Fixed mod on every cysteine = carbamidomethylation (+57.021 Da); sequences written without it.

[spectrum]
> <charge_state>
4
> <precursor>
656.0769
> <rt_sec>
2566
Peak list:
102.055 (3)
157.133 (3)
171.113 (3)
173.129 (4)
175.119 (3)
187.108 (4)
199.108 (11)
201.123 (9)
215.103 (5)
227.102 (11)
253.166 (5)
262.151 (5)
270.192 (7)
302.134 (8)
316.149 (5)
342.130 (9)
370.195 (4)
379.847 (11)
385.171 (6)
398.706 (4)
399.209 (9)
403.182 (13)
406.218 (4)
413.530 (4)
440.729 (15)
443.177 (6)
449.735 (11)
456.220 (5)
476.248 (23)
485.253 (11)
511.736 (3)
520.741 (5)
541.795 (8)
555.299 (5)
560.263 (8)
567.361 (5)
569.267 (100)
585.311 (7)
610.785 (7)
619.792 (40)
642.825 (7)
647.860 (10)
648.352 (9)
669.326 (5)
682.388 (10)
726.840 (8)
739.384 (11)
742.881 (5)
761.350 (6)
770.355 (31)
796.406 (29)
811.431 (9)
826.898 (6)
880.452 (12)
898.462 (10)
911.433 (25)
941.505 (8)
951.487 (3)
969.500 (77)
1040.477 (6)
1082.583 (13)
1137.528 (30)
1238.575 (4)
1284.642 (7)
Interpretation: LRPSIDESAISDVTPEN(+0.98)GPSGVHSR [almost certain]
Formula: C109H177N33O42
Monoisotopic mass: 2620.2729 Da
Matched intensity: 96%
Protein match: Zinc finger and BTB domain-containing protein 5 (ZBTB5, O15062)
Order not shown by the fragments: L1-R2, P3-I5, P19-S20, G21-V22
Ions assigned: 102.055 (imm(E)); 171.113 (internal TP-CO); 173.129 (internal SI-CO); 175.119 (y1); 187.108 (internal DV-CO); 199.108 (internal TP); 201.123 (internal SI); 215.103 (internal DV); 227.102 (internal PE); 253.166 (b2-NH3); 262.151 (y2); 270.192 (b2); 302.134 (internal SDV); 316.149 (internal SID); 342.130 (internal PEN(+0.98)); 370.195 (y7^2+); 379.847 (y11^3+); 398.706 (y8^2+); 399.209 (y3); 403.182 (internal SDVT); 406.218 (b7^2+); 413.530 (y12^3+); 440.729 (b8-H2O^2+); 443.177 (internal TPEN(+0.98)); 449.735 (b8^2+); 456.220 (y9^2+); 476.248 (b9-H2O^2+); 485.253 (b9^2+); 511.736 (y10-H2O^2+); 520.741 (y10^2+); 541.795 (b10^2+); 555.299 (y5); 560.263 (y11-H2O^2+); 567.361 (b5); 569.267 (y11^2+); 585.311 (b11^2+); 610.785 (y12-H2O^2+); 619.792 (y12^2+); 642.825 (b12^2+); 669.326 (y13^2+); 682.388 (b6); 726.840 (y14^2+); 739.384 (y7); 742.881 (b14^2+); 761.350 (y15-H2O^2+); 770.355 (y15^2+); 796.406 (y8); 811.431 (b7); 826.898 (y16^2+); 880.452 (b8-H2O); 898.462 (b8); 911.433 (y9); 941.505 (a9); 951.487 (b9-H2O); 969.500 (b9); 1040.477 (y10); 1082.583 (b10); 1137.528 (y11); 1238.575 (y12); 1284.642 (b12)

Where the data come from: The sample was sourced from Homo sapiens. Recorded for this sample: strain: U2OS; material: cells; extract: SUMO-modified peptides enriched; method: Q Exactive HF, fractionated; fraction: fraction 3. The peptides result from digestion with trypsin. Peptides were fragmented with HCD.